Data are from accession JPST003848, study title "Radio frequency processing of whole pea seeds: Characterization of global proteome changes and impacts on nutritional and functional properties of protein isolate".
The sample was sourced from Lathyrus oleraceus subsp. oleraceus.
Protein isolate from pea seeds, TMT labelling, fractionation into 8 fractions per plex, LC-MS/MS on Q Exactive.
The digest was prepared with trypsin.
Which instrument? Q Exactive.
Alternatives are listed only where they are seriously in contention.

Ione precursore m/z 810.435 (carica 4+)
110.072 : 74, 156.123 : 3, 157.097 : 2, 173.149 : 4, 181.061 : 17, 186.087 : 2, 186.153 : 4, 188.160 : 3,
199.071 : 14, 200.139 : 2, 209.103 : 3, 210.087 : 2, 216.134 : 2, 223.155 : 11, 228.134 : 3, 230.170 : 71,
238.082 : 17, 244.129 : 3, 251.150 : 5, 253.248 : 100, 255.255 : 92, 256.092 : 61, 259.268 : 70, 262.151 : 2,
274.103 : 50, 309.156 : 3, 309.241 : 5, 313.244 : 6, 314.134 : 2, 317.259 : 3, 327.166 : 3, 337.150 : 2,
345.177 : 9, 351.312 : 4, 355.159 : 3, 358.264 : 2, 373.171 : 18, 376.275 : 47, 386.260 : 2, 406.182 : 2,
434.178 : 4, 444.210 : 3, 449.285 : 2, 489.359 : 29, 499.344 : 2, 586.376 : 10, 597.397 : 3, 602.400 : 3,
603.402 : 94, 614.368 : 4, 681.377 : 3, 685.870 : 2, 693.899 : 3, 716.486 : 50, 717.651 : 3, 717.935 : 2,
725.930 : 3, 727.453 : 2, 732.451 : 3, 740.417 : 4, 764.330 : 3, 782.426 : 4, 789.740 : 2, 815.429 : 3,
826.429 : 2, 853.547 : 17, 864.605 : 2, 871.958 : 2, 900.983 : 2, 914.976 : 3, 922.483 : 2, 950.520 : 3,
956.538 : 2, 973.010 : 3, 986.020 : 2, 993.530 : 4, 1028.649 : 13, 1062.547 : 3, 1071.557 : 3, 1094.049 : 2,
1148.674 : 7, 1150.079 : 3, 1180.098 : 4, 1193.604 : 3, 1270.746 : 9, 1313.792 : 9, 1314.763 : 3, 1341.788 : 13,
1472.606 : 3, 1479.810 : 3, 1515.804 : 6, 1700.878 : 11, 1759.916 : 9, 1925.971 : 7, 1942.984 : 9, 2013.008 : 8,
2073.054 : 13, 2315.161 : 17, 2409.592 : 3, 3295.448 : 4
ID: [Acetyl]-SSGVANNEEDK[TMT6plex]K[TMT6plex]PTDQGGAHINLK[TMT6plex]
Probability correct: 90%
PTMs: acetylation on the N-terminus, a TMT 6/10/11-plex tag on K11, a TMT 6/10/11-plex tag on K12 and a TMT 6/10/11-plex tag on K24
Formula: C129[13C]12H231N36[15N]3O47
Theoretical neutral mass: 3237.7198 Da
Bond coverage: 11 of 23
Organism: Pisum sativum
Precursor neutral mass: 3237.711 Da
Order taken from the database: S1-G3, N6-K12, P13-D15, Q16-G18
Peaks accounted for: y3 603.402, immonium H 110.072, tag ion 230.170, b3-H2O 256.092, y4 716.486, b3 274.103, y1 376.275, y2 489.359, b4 373.171, y5 853.547, b18 2315.161, b2-H2O 199.071, b15 2073.054, internal-HI-CO 223.155, y3-NH3 586.376, a4 345.177, b12 1759.916, internal-HI 251.150, b19++ 1193.604, internal-IN 228.134, y12 1479.810, b4-H2O 355.159, b5 444.210, internal-SGV 244.129, internal-AH 209.103, internal-PTD 314.134, internal-IN-CO 200.139, internal-GV 157.097, b12-NH3++ 871.958, y1-H2O 358.264, internal-AN 186.087